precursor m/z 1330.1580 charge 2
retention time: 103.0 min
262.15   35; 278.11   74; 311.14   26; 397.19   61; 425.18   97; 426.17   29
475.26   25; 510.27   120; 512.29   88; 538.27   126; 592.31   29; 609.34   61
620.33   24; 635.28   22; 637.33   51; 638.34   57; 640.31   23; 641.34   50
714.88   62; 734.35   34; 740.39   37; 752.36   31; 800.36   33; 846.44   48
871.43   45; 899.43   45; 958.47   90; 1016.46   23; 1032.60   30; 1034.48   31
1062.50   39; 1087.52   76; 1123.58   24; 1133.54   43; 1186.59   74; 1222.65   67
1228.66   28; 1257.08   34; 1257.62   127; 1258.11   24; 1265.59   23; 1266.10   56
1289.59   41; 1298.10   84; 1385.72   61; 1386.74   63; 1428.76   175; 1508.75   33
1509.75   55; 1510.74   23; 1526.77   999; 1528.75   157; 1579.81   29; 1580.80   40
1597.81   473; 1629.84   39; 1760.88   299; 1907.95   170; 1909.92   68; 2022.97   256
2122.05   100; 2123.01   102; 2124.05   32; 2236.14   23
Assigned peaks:
y2 +SR 262.15
y4 +HL 512.29
y5 +E 641.34
y6 +V 740.39
y7 +M 871.43
y8 +S 958.47
y9 +E 1087.52
y10 +V 1186.59
y11 +A 1257.62
y14 +PTA 1526.77
y15 +A 1597.81
y16 +Y 1760.88
y17 +F 1907.95
y18 +D 2022.97
y19 +V 2122.05
b3 +GGY 278.11
b4 +F 425.18
b5 +L 538.27
b6 +V 637.33
b7 +D 752.36
b8 +F 899.43
b9 +Y 1062.50
b10 +A 1133.54
y14-H2O 1508.75
y14-NH3 1509.75
y15-H2O 1579.81
y15-NH3 1580.80
b7-H2O 734.35
a4 397.19
a5 510.27
a6 609.34
internal YF 311.14
internal FLVD 475.26
Interpretation: GGYFLVDFYAPTAAVESMVEHLSR
Probability correct: 99%
Mods: none; Chemical formula: C122H179N29O36S; Theoretical neutral mass: 2658.2788 Da; Error: +8.5 ppm; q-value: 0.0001; Protein: Small ribosomal subunit protein bS6m (MRPS6, P82932); Protein positions: 61-84; Observed mass: 2658.301 Da; Residues the ladder does not order: G1-Y3, P11-A13, H21-L22, S23-R24

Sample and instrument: Species of origin: Homo sapiens. Conditions of this sample: material: anti-Flag immunoprecipitate from whole-cell lysate; extract: Flag affinity pull-down, SDS-PAGE gel bands. The proteins underwent trypsin digestion. The fragmentation method was HCD, and the measurements were made on Q Exactive HF.